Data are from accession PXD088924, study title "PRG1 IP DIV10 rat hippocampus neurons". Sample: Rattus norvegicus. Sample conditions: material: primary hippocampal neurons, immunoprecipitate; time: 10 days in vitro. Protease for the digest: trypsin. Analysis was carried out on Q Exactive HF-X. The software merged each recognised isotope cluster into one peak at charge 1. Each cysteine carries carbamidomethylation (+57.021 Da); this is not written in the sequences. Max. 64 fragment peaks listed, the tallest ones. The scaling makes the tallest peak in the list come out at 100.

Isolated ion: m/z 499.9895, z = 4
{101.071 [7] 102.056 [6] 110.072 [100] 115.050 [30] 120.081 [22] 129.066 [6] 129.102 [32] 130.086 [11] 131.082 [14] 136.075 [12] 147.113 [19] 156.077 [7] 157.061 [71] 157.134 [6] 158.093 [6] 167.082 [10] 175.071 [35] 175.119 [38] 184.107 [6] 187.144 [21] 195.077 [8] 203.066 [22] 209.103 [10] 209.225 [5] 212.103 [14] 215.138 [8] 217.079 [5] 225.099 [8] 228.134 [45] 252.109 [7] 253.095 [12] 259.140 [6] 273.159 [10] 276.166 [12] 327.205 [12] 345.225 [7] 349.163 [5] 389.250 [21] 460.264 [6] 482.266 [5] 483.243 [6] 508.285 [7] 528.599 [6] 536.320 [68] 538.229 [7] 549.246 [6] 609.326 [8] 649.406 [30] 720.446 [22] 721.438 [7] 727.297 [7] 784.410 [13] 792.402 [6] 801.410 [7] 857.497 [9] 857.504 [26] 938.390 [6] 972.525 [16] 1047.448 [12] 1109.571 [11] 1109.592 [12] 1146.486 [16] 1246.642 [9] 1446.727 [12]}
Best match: SDPNHAEHHDHAIFLTR (99%)
PTMs: none
Molecular formula: C86H125N29O27
Precursor mass error: -0.5 ppm
Labelled peaks:
{101.071 [7](?) 102.056 [6](imm. E) 110.072 [100](imm. H) 115.050 [30](?) 120.081 [22](imm. F) 129.066 [6](?) 129.102 [32](?) 130.086 [11](?) 131.082 [14](?) 136.075 [12](?) 147.113 [19](?) 156.077 [7](?) 157.061 [71](?) 157.134 [6](?) 158.093 [6](y1-NH3) 167.082 [10](?) 175.071 [35](a2) 175.119 [38](y1) 184.107 [6](internal-PN-CO) 187.144 [21](internal-LT-CO) 195.077 [8](?) 203.066 [22](b2) 209.103 [10](internal-HA) 209.225 [5](?) 212.103 [14](internal-PN) 215.138 [8](internal-LT) 217.079 [5](?) 225.099 [8](internal-HD-CO) 228.134 [45](?) 252.109 [7](internal-NH) 253.095 [12](internal-HD) 259.140 [6](y2-NH3) 273.159 [10](?) 276.166 [12](y2) 327.205 [12](?) 345.225 [7](?) 349.163 [5](internal-PNH) 389.250 [21](y3) 460.264 [6](?) 482.266 [5](?) 483.243 [6](?) 508.285 [7](?) 528.599 [6](y13^3) 536.320 [68](y4) 538.229 [7](?) 549.246 [6](internal-PNHAE) 609.326 [8](?) 649.406 [30](y5) 720.446 [22](y6) 721.438 [7](?) 727.297 [7](?) 784.410 [13](?) 792.402 [6](y13^2) 801.410 [7](?) 857.497 [9](y7) 857.504 [26](?) 938.390 [6](?) 972.525 [16](y8) 1047.448 [12](?) 1109.571 [11](?) 1109.592 [12](y9) 1146.486 [16](?) 1246.642 [9](y10) 1446.727 [12](y12)}